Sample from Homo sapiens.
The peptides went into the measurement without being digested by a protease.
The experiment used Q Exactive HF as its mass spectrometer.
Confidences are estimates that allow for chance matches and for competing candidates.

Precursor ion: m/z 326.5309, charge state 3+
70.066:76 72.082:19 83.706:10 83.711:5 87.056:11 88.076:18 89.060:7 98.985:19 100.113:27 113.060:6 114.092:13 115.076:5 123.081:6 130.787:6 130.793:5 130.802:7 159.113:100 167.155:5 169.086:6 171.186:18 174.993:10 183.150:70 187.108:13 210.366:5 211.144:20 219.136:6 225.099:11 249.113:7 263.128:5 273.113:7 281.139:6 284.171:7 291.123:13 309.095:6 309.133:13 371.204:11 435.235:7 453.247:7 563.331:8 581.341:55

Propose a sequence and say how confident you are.
SVPLPISHK
Posterior probability: 0.95
Lower-ranked matches: none in contention

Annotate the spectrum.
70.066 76 Imm-P
72.082 19 Imm-V
83.706 10 none
83.711 5 none
87.056 11 none
88.076 18 none
89.060 7 none
98.985 19 none
100.113 27 none
113.060 6 none
114.092 13 none
115.076 5 none
123.081 6 none
130.787 6 none
130.793 5 none
130.802 7 none
159.113 100 a2
167.155 5 none
169.086 6 none
171.186 18 none
174.993 10 none
183.150 70 int(PL-CO)
187.108 13 b2
210.366 5 none
211.144 20 int(PL)
219.136 6 none
225.099 11 int(SH)
249.113 7 none
263.128 5 none
273.113 7 none
281.139 6 none
284.171 7 y2
291.123 13 none
309.095 6 none
309.133 13 none
371.204 11 y3
435.235 7 int(PISH)
453.247 7 none
563.331 8 y5-H2O
581.341 55 y5

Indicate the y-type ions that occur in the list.
y2, y3 and y5.

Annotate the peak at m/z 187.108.
m/z 187.108 is identified as b2, representing the first 2 residues (SV), charge 1+.

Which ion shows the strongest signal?
Ion a2 is the peak at m/z 159.113: the first 2 residues (SV), charge 1+, minus CO.

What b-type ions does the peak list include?
b2.